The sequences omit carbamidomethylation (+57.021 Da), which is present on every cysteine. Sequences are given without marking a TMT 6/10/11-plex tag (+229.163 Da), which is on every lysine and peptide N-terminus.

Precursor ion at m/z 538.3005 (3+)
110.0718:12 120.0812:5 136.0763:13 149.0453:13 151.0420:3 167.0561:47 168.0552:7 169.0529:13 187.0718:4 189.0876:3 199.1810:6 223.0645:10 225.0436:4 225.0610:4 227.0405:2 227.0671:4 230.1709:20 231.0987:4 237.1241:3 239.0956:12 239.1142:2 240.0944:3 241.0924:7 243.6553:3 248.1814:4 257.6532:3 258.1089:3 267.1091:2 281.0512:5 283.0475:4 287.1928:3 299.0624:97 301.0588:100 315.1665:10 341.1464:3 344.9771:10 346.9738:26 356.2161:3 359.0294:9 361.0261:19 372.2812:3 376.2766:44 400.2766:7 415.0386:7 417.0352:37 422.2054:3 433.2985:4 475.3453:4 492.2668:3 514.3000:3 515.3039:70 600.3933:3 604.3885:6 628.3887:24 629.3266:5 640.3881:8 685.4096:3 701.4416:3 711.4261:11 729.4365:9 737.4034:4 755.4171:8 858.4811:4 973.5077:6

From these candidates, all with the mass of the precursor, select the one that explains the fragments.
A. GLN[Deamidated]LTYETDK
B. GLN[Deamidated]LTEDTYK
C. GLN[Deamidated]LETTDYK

Final answer: B, GLN[Deamidated]LTEDTYK.

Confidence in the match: confident, 99%
Matched peaks:
376.2766,y1 +K
640.3881,y3 +TY
755.4171,y4 +D
287.1928,b1 +G
400.2766,b2 +L
515.3039,b3 +N[Deamidated]
628.3887,b4 +L
729.4365,b5 +T
858.4811,b6 +E
973.5077,b7 +D
737.4034,y4-H2O
711.4261,b5-H2O
372.2812,a2
600.3933,a4
701.4416,a5
136.0763,imm. Y
230.1709,whole tag